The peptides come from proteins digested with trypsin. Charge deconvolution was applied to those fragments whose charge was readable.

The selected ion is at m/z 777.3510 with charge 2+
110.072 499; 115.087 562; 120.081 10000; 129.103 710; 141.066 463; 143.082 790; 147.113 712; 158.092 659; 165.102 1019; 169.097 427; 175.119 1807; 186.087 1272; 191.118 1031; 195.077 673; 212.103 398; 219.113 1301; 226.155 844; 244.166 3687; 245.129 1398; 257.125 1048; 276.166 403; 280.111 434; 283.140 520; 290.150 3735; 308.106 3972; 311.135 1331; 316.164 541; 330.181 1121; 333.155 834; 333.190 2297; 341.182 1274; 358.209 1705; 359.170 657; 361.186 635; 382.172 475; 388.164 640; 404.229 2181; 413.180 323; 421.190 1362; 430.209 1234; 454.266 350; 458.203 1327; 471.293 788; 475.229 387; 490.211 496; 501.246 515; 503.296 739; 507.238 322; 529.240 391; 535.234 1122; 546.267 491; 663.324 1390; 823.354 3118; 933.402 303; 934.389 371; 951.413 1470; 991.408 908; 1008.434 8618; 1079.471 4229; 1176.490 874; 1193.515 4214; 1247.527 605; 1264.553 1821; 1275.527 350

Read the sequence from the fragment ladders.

Precursor record: m/z 777.3510 | charge 2+ | neutral mass 1552.687 Da.

In the y series, reading runs from the C-terminus and begins at water plus a proton (19.018):
y1 175.119: +156.101 = R
y2 276.166: +101.047 = T
y3 333.190: +57.024 = G
y4 404.229: +71.039 = A
y5 503.296: +99.067 = V
y6 663.324: +160.028 = C(+57.02)
y7 823.354: +160.030 = C(+57.02)
y8 951.413: +128.059 = Q
y9 1008.434: +57.021 = G
y10 1079.471: +71.037 = A
y11 1193.515: +114.044 = N
y12 1264.553: +71.038 = A
From the end of the y ladder to the whole peptide (MH+): 289.14 = an open gap

b ions: N-terminus first, starting mass one proton (1.007):
b2 143.082: +142.075 = a gap consistent with A + A
b3 290.150: +147.068 = F
b4 361.186: +71.036 = A
b5 475.229: +114.043 = N
b6 546.267: +71.038 = A

Together the steps give [142.075 Da]FANAGQC[Carbamidomethyl]C[Carbamidomethyl]VAGTR, with each open stretch written as its mass.

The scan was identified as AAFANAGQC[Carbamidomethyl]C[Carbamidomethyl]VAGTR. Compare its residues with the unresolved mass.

The gap of 142.075 is AA, calculated 142.074.
Peptide mass: 1552.687 Da (calculated).

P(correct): 99%
Marked peaks:
  115.09 a2+
  120.08 imm(F)
  143.08 b2+
  158.09 y1-NH3+
  175.12 y1+
  186.09 int AN
  191.12 int AF-CO
  219.11 int AF
  257.13 int ANA
  276.17 y2+
  290.15 b3+
  316.16 y3-NH3+
  333.16 int FAN
  333.19 y3+
  361.19 b4+
  388.16 int C[Carbamidomethyl]VAG
  404.23 y4+
  458.20 b5-NH3+
  475.23 b5+
  503.30 y5+
  529.24 b6-NH3+
  546.27 b6+
  663.32 y6+
  823.35 y7+
  933.40 y8-H2O+
  934.39 y8-NH3+
  951.41 y8+
  991.41 y9-NH3+
  1008.43 y9+
  1079.47 y10+
  1176.49 y11-NH3+
  1193.52 y11+
  1247.53 y12-NH3+
  1264.55 y12+